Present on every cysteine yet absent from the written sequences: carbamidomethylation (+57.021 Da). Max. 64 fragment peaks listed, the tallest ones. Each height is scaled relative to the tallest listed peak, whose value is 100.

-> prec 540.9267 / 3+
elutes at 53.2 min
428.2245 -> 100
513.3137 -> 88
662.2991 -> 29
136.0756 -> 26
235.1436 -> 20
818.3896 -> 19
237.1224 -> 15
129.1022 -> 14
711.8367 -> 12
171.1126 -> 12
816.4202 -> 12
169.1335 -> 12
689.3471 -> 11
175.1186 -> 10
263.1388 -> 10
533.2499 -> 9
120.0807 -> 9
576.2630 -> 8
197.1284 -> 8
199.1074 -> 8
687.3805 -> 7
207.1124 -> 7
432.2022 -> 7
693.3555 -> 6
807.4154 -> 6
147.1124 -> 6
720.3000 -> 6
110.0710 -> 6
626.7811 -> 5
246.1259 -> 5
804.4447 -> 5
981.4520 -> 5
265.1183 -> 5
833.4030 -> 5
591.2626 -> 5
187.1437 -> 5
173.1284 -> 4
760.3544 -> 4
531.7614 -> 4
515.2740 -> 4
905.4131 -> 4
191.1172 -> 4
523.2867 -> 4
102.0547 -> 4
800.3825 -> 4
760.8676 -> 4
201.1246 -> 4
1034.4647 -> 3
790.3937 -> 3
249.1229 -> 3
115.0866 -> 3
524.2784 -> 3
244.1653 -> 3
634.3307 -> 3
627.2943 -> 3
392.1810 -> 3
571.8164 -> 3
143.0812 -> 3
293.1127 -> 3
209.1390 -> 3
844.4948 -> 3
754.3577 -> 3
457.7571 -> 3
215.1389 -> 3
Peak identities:
175.12,y1 +R
432.20,y3 +PC
533.25,y4 +T
662.30,y5 +E
790.39,y6 +K
905.41,y7 +D
1034.46,y8 +E
591.26,y9++ +F
626.78,y10++ +A
711.84,y12++ +VA
760.35,y13++ +P
199.11,b2 +TP
171.11,a2
102.05,imm. E
120.08,imm. F
Hits:
1. TPVAAFEDKETPCR: 99%
Modifications: only the fixed ones
Chemical formula: C69H109N19O24S
Calculated mass: 1619.7614 Da
Error: -1.9 ppm
Explained intensity: 20%
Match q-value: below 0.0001
Precursor neutral mass: 1619.758 Da
Stretches of unproven order: V3-A4, P12-C13
Another precursor seems to contribute: VYELGDEAGK/2 at m/z 540.77, with y1 147.11, b2 263.14, b3 392.18, y6 576.26, y7 689.35, y8 818.39, y9 981.45

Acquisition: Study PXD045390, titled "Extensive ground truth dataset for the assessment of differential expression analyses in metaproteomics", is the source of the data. Digestion protease: trypsin. Peptides were fragmented with HCD and the spectra were recorded on Orbitrap Exploris 480.